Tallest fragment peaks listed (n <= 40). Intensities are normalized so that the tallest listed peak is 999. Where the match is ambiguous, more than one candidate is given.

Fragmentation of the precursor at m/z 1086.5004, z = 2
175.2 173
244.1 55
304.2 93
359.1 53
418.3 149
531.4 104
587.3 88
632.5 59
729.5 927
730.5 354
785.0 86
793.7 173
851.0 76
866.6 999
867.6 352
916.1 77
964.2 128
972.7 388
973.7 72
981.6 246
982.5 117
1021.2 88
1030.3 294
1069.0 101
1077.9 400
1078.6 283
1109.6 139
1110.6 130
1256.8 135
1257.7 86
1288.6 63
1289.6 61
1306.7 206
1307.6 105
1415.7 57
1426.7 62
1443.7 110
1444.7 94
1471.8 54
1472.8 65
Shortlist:
1. IN[+0.9840]NEDNSQFKDHPTLNER (80%)
2. INN[+0.9840]EDNSQFKDHPTLNER (10%)
From protein: Serine/threonine-protein kinase tousled-like 1 (TLK1, Q9UKI8)
Protein positions: 438-455
Measured neutral mass: 2170.986 Da
Fragment ions (top candidate):
175.2 173 y1
244.1 55 ?
304.2 93 y2
359.1 53 ?
418.3 149 y3
531.4 104 y4
587.3 88 b5
632.5 59 y5
729.5 927 y6
730.5 354 y6 iso1
785.0 86 ?
793.7 173 y13²⁺
851.0 76 y14²⁺
866.6 999 y7
867.6 352 y7 iso1
916.1 77 ?
964.2 128 ?
972.7 388 y16²⁺
973.7 72 ?
981.6 246 y8
982.5 117 y8 iso1
1021.2 88 y17-H2O²⁺
1030.3 294 y17²⁺
1069.0 101 ?
1077.9 400 prec-H2O²⁺
1078.6 283 ?
1109.6 139 y9
1110.6 130 ?
1256.8 135 y10
1257.7 86 y10 iso1
1288.6 63 b11-H2O
1289.6 61 ?
1306.7 206 b11
1307.6 105 b11 iso1
1415.7 57 a12
1426.7 62 b12-NH3
1443.7 110 b12
1444.7 94 b12 iso1
1471.8 54 y12
1472.8 65 ?

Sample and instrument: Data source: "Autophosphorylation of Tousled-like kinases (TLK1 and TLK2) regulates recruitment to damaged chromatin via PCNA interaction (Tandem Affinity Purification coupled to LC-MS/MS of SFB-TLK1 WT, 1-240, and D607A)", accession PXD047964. Biological source: Homo sapiens. Sample details: strain: HEK293T; material: cells; treatment: tandem affinity purification with SFB-TLK1 bait; extract: streptavidin and S-protein affinity purified complexes. Digestion of the proteins employed trypsin. Instrument | Orbitrap Fusion Lumos. Fragments were measured at unit resolution, so match them within 0.5 m/z.